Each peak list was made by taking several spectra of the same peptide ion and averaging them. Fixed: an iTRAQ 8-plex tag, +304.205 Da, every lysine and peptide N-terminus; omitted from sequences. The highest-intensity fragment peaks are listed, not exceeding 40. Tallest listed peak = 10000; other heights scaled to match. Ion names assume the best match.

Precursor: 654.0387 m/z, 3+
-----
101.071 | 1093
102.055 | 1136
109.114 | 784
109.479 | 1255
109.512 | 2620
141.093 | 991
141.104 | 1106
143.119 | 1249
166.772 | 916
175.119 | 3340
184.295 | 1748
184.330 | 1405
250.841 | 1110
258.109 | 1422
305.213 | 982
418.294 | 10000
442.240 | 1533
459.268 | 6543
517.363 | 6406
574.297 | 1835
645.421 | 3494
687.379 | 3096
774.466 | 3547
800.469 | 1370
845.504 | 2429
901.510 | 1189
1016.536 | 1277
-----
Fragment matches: 101.071 = immonium Q, 102.055 = immonium E, 175.119 = y1, 258.109 = internal-QE, 305.213 = cleaved tag, 418.294 = b1, 442.240 = y4-NH3, 459.268 = y4, 517.363 = b2, 574.297 = y5, 645.421 = b3, 687.379 = y6, 774.466 = b4, 800.469 = y7, 845.504 = b5, 901.510 = y8, 1016.536 = y9
Sequence: LVQEAVDTLLDNGIR (confidence 99%)
Chemical formula: C78[13C]7H146N23[15N]O28; Calculated monoisotopic mass: 1959.0944 Da; Intensity explained: 79%; Bond coverage: 12 of 14

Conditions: Derived from Arabidopsis thaliana. The spectra were recorded with HCD fragmentation.